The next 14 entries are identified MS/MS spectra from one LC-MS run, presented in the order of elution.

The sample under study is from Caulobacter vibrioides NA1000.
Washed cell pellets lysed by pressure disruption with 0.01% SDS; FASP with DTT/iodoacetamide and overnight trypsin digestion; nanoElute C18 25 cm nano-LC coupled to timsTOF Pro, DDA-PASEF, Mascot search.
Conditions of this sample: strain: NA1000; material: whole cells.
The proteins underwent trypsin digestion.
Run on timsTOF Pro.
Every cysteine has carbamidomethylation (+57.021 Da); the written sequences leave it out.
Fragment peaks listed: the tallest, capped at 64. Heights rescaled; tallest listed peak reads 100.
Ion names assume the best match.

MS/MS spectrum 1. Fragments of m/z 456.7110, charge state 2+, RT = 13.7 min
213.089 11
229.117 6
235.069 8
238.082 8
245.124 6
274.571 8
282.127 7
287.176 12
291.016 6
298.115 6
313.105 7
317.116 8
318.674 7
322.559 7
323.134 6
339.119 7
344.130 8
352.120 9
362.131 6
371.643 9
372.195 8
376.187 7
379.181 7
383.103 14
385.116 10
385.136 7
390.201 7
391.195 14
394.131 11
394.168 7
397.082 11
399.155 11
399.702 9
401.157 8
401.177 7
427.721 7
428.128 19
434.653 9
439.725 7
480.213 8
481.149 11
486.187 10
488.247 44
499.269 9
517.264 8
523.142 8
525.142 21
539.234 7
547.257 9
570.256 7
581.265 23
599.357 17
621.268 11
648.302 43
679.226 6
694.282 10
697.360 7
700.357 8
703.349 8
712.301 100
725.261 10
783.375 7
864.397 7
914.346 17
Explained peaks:
- y4, 480.213
- y5, 581.265
- y6, 712.301
- y5-CH4SO, 517.264
- y5-H2O²⁺, 282.127
- y6-CH4SO, 648.302
- y6-H2O, 694.282
Peptide call: TVMTEM[Oxidation]GK
How sure: 0.90
Mods: oxidation on M6 | Precursor error: -2.0 ppm

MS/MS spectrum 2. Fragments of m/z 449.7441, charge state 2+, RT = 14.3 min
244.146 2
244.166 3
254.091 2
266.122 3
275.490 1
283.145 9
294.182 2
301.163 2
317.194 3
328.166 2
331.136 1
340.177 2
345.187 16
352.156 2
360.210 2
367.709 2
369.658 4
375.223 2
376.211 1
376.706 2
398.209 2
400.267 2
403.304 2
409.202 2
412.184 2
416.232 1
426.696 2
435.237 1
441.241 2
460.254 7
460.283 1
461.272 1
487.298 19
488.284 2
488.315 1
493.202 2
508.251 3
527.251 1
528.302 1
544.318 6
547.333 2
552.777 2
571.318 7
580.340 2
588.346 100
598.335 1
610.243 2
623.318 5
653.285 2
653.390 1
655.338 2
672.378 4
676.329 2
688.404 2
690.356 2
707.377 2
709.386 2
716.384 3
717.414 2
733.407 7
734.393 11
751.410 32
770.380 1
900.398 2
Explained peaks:
- y2, 244.166
- y3, 400.267
- y4, 487.298
- y5, 588.346
- y6, 751.410
- y6²⁺, 376.211
- b3, 412.184
- b5²⁺, 328.166
- y5-NH3, 571.318
- y6-H2O, 733.407
- y6-NH3, 734.393
- a2, 283.145
- int. TSR, 345.187
- int. YTSR, 508.251
Peptide call: FYTSRPK
How sure: 0.99
Mods: none | Precursor error: +3.1 ppm

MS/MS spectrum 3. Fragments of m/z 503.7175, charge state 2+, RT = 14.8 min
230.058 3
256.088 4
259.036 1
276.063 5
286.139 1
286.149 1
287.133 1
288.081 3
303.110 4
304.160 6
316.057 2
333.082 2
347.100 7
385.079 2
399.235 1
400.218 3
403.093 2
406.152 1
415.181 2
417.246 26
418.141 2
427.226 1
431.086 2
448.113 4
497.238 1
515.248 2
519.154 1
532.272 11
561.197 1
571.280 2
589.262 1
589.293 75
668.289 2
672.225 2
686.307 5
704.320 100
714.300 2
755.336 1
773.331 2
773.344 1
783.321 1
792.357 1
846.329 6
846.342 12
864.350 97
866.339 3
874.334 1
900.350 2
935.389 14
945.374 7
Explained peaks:
- y2, 304.160
- y3, 417.246
- y4, 532.272
- y5, 589.293
- y6, 704.320
- y7, 864.350
- y8, 935.389
- b3, 303.110
- b4, 418.141
- y2-H2O, 286.149
- y2-NH3, 287.133
- y3-H2O, 399.235
- y3-NH3, 400.218
- y4-NH3, 515.248
- y5-H2O, 571.280
- y6-H2O, 686.307
- y7-H2O, 846.342
- int. CD, 276.063
- int. GDL, 286.139
- int. DGD, 288.081
- int. ACD, 347.100
- int. GDLE, 415.181
- int. CDGD, 448.113
Peptide call: AACDGDLER
How sure: 0.99
Mods: only the fixed ones | Precursor error: +1.9 ppm

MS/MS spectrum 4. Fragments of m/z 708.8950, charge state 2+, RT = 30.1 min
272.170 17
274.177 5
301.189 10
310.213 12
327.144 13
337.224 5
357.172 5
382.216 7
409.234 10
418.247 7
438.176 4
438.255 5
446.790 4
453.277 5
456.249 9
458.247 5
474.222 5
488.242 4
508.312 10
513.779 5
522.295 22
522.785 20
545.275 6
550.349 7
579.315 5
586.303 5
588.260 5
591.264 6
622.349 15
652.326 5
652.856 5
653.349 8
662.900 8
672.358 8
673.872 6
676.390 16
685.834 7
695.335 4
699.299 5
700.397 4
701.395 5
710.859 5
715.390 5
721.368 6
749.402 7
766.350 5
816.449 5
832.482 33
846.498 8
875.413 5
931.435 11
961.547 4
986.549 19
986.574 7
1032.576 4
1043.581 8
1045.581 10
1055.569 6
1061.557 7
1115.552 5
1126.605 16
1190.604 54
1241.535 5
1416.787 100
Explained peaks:
- y2, 272.170
- y3, 409.234
- y5, 622.349
- y7, 832.482
- y9, 986.549
- y10, 1043.581
- y10²⁺, 522.295
- y11, 1190.604
- y10-NH3²⁺, 513.779
- b3-CH4SO, 310.213
- precursor, 1416.787
Peptide call: LLM[Oxidation]GPGPINVHPR
How sure: 0.99
Mods: oxidation on M3 | Precursor error: +3.3 ppm

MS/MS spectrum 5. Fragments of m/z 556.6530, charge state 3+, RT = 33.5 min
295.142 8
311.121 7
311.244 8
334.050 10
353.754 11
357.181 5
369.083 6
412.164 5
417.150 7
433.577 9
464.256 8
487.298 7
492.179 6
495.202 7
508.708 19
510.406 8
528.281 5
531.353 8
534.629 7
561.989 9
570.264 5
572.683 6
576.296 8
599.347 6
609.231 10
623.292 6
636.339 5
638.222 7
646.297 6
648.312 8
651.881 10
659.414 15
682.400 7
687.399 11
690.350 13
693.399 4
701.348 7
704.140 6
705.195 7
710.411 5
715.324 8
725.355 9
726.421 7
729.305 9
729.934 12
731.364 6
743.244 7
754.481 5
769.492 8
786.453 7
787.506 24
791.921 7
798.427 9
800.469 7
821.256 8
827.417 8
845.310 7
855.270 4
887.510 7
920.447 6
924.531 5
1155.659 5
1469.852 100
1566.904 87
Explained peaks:
- y5, 531.353
- y6, 659.414
- y7, 787.506
- y13, 1469.852
- y14, 1566.904
- y7-H2O, 769.492
- y13-H2O²⁺, 726.421
Peptide call: TPPATHYLKQITGLK
How sure: 0.90
Mods: none | Precursor error: -2.1 ppm

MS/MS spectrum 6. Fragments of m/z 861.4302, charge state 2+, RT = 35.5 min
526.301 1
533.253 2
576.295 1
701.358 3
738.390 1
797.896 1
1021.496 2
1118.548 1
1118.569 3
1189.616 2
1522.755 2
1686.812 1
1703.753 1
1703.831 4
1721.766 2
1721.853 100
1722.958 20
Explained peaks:
- y7, 701.358
- y11, 1118.569
- y12, 1189.616
- y14, 1522.755
- b5, 533.253
- b10, 1021.496
- b11, 1118.548
- precursor, 1721.853
Peptide call: GAAWFAGFGRPNNAGTK
How sure: 0.90
Mods: none | Precursor error: +1.4 ppm

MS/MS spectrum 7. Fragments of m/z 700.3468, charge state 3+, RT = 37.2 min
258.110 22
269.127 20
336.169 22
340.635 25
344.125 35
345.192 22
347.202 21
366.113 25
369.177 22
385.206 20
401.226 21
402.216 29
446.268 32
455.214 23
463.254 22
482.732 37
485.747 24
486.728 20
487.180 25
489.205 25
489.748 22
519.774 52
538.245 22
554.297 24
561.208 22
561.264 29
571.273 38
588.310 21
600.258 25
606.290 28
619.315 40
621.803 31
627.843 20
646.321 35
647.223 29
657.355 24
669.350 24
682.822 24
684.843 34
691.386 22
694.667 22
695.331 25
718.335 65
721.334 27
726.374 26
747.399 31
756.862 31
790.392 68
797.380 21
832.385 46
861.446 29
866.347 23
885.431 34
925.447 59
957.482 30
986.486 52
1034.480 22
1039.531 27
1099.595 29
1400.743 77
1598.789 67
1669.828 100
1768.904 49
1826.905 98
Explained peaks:
- y8, 925.447
- y9²⁺, 519.774
- y12²⁺, 619.315
- y14²⁺, 726.374
- y16, 1669.828
- y17, 1768.904
- b16, 1598.789
- precursor-NH3³⁺, 694.667
Peptide call: WSGVAFVDAGAIGTHETPQR
How sure: 0.90
Mods: none | Precursor error: -2.2 ppm

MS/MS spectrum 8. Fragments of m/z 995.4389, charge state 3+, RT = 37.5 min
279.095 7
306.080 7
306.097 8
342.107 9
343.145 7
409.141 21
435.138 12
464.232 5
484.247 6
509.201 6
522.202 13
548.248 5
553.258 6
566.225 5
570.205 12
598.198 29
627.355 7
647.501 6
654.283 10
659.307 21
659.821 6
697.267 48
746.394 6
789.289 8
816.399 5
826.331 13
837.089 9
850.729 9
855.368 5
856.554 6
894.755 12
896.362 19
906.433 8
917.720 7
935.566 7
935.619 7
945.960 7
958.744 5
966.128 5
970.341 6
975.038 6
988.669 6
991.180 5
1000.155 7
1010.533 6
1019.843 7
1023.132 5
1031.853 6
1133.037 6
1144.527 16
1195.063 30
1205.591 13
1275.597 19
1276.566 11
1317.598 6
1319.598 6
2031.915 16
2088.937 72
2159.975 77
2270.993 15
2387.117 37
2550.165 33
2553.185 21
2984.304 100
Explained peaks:
- y5, 627.355
- y9²⁺, 553.258
- y11, 1317.598
- y11²⁺, 659.307
- y19, 2031.915
- y20, 2088.937
- y21, 2159.975
- y22²⁺, 1144.527
- y23, 2387.117
- y24, 2550.165
- y24²⁺, 1275.597
- b4, 435.138
- b5, 598.198
- b6, 697.267
- b8, 896.362
- y22-NH3, 2270.993
- a5, 570.205
- precursor, 2984.304
Peptide call: DGMMYVQAGGGIVADSDPDAEYDETLHK
How sure: 0.90
Mods: none | Precursor error: +3.2 ppm

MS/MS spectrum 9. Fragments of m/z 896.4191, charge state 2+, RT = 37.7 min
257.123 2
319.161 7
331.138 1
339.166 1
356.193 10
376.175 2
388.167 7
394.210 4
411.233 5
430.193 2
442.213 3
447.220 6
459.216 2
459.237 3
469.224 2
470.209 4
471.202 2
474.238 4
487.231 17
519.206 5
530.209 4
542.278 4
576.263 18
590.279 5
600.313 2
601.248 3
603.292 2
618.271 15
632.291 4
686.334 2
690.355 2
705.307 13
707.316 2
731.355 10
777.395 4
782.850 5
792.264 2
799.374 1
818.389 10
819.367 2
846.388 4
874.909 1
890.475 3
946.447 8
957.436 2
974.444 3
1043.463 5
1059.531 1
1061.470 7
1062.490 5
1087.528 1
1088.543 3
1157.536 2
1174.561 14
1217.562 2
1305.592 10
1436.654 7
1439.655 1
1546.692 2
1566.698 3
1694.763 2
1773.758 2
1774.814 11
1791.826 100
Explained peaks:
- y3, 319.161
- y4, 447.220
- y5, 576.263
- y6, 705.307
- y7, 818.389
- y8, 946.447
- y9, 1061.470
- y10, 1174.561
- y11, 1305.592
- y12, 1436.654
- y13²⁺, 782.850
- b4, 356.193
- b5, 487.231
- b6, 618.271
- b7, 731.355
- b8, 846.388
- b9, 974.444
- b10, 1087.528
- y4-NH3, 430.193
- y9-H2O, 1043.463
- y10-NH3, 1157.536
- y13-H2O, 1546.692
- b4-NH3, 339.166
- b5-H2O, 469.224
- b5-NH3, 470.209
- b6-NH3, 601.248
- a5, 459.237
- a6, 590.279
- a10, 1059.531
- precursor, 1791.826
- int. GAQ, 257.123
- int. MML, 376.175
- int. GAQM, 388.167
Peptide call: VGAQMMLDQLEEQDGK
How sure: 0.99
Mods: none | Precursor error: +3.2 ppm

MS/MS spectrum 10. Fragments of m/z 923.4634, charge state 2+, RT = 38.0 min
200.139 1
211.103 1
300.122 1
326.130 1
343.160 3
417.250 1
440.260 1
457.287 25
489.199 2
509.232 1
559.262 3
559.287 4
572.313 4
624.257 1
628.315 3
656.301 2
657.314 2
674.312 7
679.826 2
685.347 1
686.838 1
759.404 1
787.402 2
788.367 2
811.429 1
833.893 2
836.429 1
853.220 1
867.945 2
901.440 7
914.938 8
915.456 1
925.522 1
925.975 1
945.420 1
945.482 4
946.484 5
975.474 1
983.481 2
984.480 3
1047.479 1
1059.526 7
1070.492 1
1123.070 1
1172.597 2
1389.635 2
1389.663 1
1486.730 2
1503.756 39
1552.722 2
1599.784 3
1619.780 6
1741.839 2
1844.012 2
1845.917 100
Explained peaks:
- y4, 457.287
- y5, 572.313
- y8, 945.482
- y9, 1059.526
- y10, 1172.597
- y13, 1503.756
- b3, 343.160
- b6, 674.312
- b7, 787.402
- b8, 901.440
- b12, 1389.635
- y4-NH3, 440.260
- y12-NH3, 1389.663
- y13-NH3, 1486.730
- b3-NH3, 326.130
- b5-H2O, 509.232
- b6-H2O, 656.301
- a2, 200.139
- a7, 759.404
- precursor-NH3²⁺, 914.938
- precursor, 1845.917
- int. PEFD, 489.199
- int. PSFLN, 559.287
Peptide call: NIDPSFLNPEFDPGRK
How sure: 0.90
Mods: none | Precursor error: +3.5 ppm

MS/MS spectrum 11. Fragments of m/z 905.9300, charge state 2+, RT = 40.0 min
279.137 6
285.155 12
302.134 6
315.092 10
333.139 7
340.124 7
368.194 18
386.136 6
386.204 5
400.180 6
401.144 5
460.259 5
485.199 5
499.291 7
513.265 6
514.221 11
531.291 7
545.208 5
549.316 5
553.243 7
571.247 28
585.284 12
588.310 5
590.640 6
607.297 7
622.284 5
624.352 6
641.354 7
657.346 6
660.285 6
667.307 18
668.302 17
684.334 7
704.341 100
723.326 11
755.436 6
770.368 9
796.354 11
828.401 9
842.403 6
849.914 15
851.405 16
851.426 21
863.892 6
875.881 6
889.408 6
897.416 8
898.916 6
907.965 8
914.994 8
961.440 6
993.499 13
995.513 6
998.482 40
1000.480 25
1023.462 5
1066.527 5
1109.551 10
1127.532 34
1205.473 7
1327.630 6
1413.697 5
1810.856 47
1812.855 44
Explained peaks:
- y4, 460.259
- y5, 607.297
- y6, 704.341
- y7, 851.405
- y8, 998.482
- y9, 1127.532
- b3, 285.155
- b4, 400.180
- b5, 514.221
- b6, 571.247
- b7, 684.334
- y3-NH3, 386.204
- b6-H2O, 553.243
- b7-NH3, 667.307
- b8-NH3, 796.354
- precursor-NH3²⁺, 897.416
- precursor, 1810.856
Peptide call: NVADNGIEFFPM[Oxidation]GDIR
How sure: 0.99
Mods: oxidation on M12 | Precursor error: +5.4 ppm

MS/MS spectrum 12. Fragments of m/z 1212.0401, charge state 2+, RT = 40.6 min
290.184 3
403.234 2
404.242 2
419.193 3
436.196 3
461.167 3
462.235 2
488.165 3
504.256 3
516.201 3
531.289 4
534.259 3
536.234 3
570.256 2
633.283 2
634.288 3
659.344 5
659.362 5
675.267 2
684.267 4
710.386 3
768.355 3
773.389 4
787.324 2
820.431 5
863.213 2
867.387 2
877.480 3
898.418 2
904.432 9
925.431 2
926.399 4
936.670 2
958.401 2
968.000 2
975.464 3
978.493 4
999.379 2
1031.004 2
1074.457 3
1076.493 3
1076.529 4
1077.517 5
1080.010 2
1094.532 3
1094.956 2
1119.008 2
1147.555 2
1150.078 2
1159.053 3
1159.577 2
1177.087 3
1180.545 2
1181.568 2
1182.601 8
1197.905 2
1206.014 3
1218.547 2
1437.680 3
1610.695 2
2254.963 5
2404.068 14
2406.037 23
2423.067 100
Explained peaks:
- y3, 403.234
- y4, 531.289
- y5, 659.344
- y6, 773.389
- y7, 904.432
- y8, 975.464
- y9, 1076.529
- b6, 633.283
- y13-NH3, 1610.695
- precursor, 2423.067
Peptide call: AVADFEYEFQM[Oxidation]TAMNQQLDR
How sure: 0.90
Mods: oxidation on M11 | Precursor error: +3.6 ppm

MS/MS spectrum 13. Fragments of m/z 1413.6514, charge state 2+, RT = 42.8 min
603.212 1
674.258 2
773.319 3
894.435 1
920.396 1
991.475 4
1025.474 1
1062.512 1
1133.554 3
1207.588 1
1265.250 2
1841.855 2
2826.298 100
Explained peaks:
- y8, 894.435
- y9, 991.475
- y10, 1062.512
- y11, 1133.554
- b6, 603.212
- b7, 674.258
- b8, 773.319
- b9, 920.396
- precursor, 2826.298
Peptide call: NDMGGQAVFGPDLEYVAAPDYSVDPAK
How sure: 0.90
Mods: none | Precursor error: +1.0 ppm

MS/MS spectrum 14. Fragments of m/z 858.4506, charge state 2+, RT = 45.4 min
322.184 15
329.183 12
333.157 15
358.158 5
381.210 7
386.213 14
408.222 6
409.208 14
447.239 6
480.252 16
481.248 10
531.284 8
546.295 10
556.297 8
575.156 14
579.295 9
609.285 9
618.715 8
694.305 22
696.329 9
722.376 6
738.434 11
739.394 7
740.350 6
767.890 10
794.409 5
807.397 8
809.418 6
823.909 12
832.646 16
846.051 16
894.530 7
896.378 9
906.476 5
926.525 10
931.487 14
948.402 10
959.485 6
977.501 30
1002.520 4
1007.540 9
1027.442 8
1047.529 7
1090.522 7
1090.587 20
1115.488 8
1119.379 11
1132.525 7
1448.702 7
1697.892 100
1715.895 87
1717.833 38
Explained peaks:
- y2, 322.184
- y5, 579.295
- y6, 694.305
- y7, 807.397
- y8, 906.476
- y9, 977.501
- y10, 1090.587
- y15²⁺, 794.409
- b7, 739.394
- y4-NH3, 447.239
- y9-H2O, 959.485
- b4-H2O, 408.222
- b4-NH3, 409.208
- b5-NH3, 480.252
- b6-NH3, 609.285
- b7-NH3, 722.376
- precursor, 1715.895
Peptide call: QPSLAELAVLDDAAFR
How sure: 0.99
Mods: none | Precursor error: -1.4 ppm